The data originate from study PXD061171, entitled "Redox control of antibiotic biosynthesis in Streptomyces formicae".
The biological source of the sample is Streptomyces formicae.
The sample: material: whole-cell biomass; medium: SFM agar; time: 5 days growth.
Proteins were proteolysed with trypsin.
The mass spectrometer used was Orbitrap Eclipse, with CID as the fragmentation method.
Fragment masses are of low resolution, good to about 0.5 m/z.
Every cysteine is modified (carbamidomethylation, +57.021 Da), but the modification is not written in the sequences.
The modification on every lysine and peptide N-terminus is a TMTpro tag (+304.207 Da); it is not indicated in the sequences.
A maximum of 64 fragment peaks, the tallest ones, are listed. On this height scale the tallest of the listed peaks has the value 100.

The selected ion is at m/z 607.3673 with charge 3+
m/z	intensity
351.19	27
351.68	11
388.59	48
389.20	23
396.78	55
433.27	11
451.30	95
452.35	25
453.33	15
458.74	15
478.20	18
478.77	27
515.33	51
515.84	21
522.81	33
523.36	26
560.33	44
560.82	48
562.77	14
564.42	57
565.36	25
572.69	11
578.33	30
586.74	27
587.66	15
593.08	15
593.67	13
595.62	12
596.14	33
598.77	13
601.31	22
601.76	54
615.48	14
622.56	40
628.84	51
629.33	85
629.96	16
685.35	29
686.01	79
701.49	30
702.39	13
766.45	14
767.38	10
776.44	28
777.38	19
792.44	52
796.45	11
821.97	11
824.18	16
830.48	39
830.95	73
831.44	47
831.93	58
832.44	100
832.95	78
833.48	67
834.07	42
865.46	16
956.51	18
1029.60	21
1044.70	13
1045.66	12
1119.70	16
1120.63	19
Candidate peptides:
* RISDLTEHLK [firm]
Chemical formula: C68[13C]14H140N18[15N]4O23
Monoisotopic mass: 1819.0813 Da
Matched intensity: 29%
Backbone bonds with an ion: 5 of 9
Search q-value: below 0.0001
Protein: Small ribosomal subunit protein uS15 (rpsO, A0ABY3WJI7)
Location: 35-44
Organism: Streptomyces formicae
Observed mass: 1819.080 Da
What each peak is: a1 or y1-H2O = 433.27, y1 = 451.30, y1 isotope = 452.35, y6++ = 522.81, b7++ = 560.33, y2 = 564.42, y2 isotope = 565.36, precursor-H2O+++ = 601.76, b8++ = 629.33, b9++ = 685.35, y3 = 701.49, y3 isotope = 702.39, b4 = 776.44, y4 = 830.48, y6 = 1044.70, b7 = 1119.70